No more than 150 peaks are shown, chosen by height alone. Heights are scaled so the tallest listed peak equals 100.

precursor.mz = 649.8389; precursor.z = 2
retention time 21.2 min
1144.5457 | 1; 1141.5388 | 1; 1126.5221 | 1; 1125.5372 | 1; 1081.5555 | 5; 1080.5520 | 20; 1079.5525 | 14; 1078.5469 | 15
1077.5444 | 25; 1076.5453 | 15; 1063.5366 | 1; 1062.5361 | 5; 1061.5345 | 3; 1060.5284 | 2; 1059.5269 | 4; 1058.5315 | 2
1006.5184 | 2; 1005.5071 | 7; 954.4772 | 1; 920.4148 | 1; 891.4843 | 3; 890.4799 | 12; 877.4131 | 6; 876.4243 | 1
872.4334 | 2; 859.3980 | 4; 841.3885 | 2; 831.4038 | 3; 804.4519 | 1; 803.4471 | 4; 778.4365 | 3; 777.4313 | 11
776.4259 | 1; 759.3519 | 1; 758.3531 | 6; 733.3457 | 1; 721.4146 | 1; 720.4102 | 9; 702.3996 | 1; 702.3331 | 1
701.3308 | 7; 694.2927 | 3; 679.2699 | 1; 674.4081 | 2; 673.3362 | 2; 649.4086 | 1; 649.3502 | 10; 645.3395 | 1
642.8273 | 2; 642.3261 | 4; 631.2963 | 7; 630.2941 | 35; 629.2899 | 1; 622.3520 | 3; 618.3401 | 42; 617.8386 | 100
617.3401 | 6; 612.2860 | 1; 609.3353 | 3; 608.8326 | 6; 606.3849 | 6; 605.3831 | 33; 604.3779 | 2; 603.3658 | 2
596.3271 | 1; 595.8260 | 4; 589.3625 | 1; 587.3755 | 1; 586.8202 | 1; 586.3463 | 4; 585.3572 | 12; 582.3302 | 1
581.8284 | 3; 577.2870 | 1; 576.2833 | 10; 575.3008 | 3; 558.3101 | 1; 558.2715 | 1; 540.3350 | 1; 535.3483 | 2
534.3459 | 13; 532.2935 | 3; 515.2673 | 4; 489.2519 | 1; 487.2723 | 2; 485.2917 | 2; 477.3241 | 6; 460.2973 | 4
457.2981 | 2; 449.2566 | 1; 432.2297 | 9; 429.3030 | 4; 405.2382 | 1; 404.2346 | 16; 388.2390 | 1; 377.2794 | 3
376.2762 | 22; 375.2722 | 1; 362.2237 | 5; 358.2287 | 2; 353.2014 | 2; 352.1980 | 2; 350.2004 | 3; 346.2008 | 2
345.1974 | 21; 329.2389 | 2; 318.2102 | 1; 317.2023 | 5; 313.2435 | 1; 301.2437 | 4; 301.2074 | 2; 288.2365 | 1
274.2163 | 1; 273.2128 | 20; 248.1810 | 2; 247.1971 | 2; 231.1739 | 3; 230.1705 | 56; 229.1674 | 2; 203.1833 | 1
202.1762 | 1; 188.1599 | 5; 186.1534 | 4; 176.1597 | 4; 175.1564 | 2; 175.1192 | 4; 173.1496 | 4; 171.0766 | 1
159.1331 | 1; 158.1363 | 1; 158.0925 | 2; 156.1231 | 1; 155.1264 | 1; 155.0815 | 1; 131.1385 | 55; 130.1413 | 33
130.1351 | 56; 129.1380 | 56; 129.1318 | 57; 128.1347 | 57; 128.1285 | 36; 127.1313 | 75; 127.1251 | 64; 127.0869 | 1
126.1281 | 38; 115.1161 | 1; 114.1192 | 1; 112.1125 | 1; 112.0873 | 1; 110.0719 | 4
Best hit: (+229.16)-DSM(+15.99)DAGTK(+229.16), 99%
Mods: a TMT 6/10/11-plex tag on the N-terminus, oxidation on M3 and a TMT 6/10/11-plex tag on K8 | Elemental formula: C47[13C]8H93N11[15N]2O20S | Theoretical neutral mass: 1297.6590 Da | Mass error: +3.3 ppm | Backbone bonds with an ion: 7 of 7 | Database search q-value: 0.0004 | Protein: Protein FAM136A (Fam136a, Q9CR98) | Location: 92-99 | Taxon: Mus musculus | Residues the ladder does not order: none
Marked peaks:
- 376.2762: y1 +K(+229.16)
- 477.3241: y2 +T
- 534.3459: y3 +G
- 605.3831: y4 +A
- 720.4102: y5 +D
- 954.4772: y7 +SM(+15.99)
- 345.1974: b1 +(+229.16)-D
- 432.2297: b2 +S
- 694.2927: b4 +M(+15.99)D
- 460.2973: y2-NH3
- 587.3755: y4-H2O
- 702.3996: y5-H2O
- 352.1980: y5-NH3++
- 803.4471: y6-CH4SO
- 890.4799: y7-CH4SO
- 515.2673: b3-CH4SO
- 630.2941: b4-CH4SO
- 701.3308: b5-CH4SO
- 758.3531: b6-CH4SO
- 859.3980: b7-CH4SO
- 317.2023: a1
- 404.2346: a2
- 617.8386: precursor-CH4SO++
- 230.1705: whole tag
- 126.1281: reporter ion
- 127.1251: reporter ion
- 127.1313: reporter ion
- 128.1285: reporter ion
- 128.1347: reporter ion
- 129.1318: reporter ion
- 129.1380: reporter ion
- 130.1351: reporter ion
- 130.1413: reporter ion
- 131.1385: reporter ion
- 231.1739: whole tag iso1
- 346.2008: b1 iso1
- 377.2794: y1 iso1
- 405.2382: a2 iso1
- 535.3483: y3 iso1
- 606.3849: y4 iso1
- 618.3401: precursor-CH4SO++ iso1
- 631.2963: b4-CH4SO iso1
- 702.3331: b5-CH4SO iso1
- 721.4146: y5 iso1
- 759.3519: b6-CH4SO iso1
- 804.4519: y6-CH4SO iso1
- 891.4843: y7-CH4SO iso1

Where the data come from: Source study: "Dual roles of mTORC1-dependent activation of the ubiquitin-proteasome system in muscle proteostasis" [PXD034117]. The material is from Mus musculus. Conditions of this sample: material: skeletal muscle. The sample was digested using trypsin. For these measurements the instrument was Q Exactive HF.